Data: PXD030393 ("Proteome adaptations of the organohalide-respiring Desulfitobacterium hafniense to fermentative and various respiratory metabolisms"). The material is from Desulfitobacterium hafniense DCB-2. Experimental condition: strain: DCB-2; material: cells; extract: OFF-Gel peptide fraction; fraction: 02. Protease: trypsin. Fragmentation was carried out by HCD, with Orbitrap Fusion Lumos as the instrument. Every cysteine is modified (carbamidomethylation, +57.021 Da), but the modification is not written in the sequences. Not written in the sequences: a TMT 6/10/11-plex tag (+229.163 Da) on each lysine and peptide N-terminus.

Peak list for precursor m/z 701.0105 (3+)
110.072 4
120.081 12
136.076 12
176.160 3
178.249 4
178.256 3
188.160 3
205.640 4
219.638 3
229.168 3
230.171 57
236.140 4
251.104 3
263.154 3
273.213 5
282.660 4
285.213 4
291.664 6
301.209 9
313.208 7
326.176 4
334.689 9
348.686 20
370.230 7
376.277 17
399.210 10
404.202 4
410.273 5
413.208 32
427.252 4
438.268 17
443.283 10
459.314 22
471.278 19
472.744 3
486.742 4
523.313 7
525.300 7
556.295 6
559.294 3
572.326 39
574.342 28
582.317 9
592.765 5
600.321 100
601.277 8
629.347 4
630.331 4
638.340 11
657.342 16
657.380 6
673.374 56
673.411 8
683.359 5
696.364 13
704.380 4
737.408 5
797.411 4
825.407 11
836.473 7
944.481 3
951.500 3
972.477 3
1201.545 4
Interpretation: AHSGNEFNDYVDM(ox)K [99%]
Modifications: oxidation on M13
Precursor mass error: +5.2 ppm
Cleavages seen: 12 of 13
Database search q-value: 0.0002
Protein match: Ribonuclease H (Dhaf_2944, B8FYP4)
Protein positions: 184-197
Organism: Desulfitobacterium hafniense
Order not fixed by the main ion series: N8-D9
Peak labels:
110.072,immonium H
120.081,immonium F
136.076,immonium Y
219.638,b2²⁺
230.171,tag ion
263.154,b3²⁺
273.213,a1
282.660,b4-H2O²⁺
291.664,b4²⁺
301.209,b1
348.686,b5²⁺
376.277,y1
404.202,b6-H2O²⁺
410.273,a2
413.208,b6²⁺
438.268,b2
459.314,y2-CH4SO
486.742,b7²⁺
523.313,y2
525.300,b3
574.342,y3-CH4SO
582.317,b4
592.765,b9-NH3²⁺
601.277,b9²⁺
638.340,y3
673.411,y4-CH4SO
696.364,b5
737.408,y4
797.411,a6
825.407,b6
836.473,y5-CH4SO
944.481,a7
951.500,y6-CH4SO
972.477,b7
1201.545,b9